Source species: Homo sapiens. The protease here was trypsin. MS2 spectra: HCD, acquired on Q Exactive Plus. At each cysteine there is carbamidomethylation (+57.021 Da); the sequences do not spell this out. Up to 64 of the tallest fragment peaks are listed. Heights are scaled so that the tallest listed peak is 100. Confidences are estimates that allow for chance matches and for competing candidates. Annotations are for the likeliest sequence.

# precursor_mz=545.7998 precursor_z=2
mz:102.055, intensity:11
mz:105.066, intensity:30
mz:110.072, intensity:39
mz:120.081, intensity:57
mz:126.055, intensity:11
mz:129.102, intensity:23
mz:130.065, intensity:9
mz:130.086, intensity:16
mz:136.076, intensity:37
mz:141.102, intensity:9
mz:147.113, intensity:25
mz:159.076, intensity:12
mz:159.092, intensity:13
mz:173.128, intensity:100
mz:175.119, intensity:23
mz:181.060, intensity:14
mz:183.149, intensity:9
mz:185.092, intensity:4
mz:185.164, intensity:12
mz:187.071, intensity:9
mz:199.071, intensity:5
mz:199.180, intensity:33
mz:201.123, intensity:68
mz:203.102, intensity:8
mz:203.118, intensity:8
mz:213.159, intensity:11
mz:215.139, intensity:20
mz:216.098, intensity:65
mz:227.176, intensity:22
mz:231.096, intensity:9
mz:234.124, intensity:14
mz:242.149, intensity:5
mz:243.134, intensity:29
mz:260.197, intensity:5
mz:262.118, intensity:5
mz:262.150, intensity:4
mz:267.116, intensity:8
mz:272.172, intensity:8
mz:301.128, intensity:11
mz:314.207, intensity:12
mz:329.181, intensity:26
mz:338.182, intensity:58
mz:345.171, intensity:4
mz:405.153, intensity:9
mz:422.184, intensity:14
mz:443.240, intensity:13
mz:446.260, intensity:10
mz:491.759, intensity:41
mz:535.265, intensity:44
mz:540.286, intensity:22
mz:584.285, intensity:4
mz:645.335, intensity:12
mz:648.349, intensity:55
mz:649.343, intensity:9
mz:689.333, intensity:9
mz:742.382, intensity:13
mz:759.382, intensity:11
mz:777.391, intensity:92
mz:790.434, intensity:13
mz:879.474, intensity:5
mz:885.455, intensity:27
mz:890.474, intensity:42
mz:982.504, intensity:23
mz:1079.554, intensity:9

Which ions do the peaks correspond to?
y1 at 147.113, y6 at 777.391, y7 at 890.474, b2 at 201.123, b3 at 314.207, y1-H2O at 129.102, y1-NH3 at 130.086, a2 at 173.128, internal SIQ at 329.181

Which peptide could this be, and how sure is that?
LSIQLQM(ox)NK (confident)